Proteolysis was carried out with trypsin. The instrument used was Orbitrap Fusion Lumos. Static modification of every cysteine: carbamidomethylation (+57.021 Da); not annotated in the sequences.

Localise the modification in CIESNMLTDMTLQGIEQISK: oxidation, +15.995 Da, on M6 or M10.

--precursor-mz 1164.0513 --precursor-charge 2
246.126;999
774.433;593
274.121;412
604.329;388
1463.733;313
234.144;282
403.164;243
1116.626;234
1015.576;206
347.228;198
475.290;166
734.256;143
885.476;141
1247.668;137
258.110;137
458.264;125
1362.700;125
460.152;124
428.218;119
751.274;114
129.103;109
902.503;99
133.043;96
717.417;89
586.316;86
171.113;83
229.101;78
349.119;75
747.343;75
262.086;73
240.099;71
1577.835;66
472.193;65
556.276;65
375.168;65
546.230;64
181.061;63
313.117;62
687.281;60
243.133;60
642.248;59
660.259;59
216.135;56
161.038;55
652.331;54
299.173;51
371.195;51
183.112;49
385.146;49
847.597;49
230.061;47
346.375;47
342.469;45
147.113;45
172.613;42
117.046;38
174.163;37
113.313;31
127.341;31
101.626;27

The peptide is CIESNM(+15.99)LTDMTLQGIEQISK; the site is M6. It is M6, and not M10, that fits y11 at 1247.668, y12 at 1362.700 and y13 at 1463.733.

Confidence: 99%
What each peak is: 147.113 (y1), 234.144 (y2), 347.228 (y3), 475.290 (y4), 604.329 (y5), 717.417 (y6), 774.433 (y7), 902.503 (y8), 1015.576 (y9), 1116.626 (y10), 1247.668 (y11), 1362.700 (y12), 1463.733 (y13), 274.121 (b2), 403.164 (b3), 751.274 (b6), 129.103 (y1-H2O), 216.135 (y2-H2O), 458.264 (y4-NH3), 586.316 (y5-H2O), 885.476 (y8-NH3), 734.256 (b6-NH3), 133.043 (a1), 246.126 (a2), 375.168 (a3), 171.113 (GI internal), 240.099 (EQ-H2O internal), 243.133 (IE internal), 258.110 (EQ internal), 262.086 (NM(+15.99) internal), 299.173 (LQG internal), 349.119 (SNM(+15.99) internal), 371.195 (IEQ internal)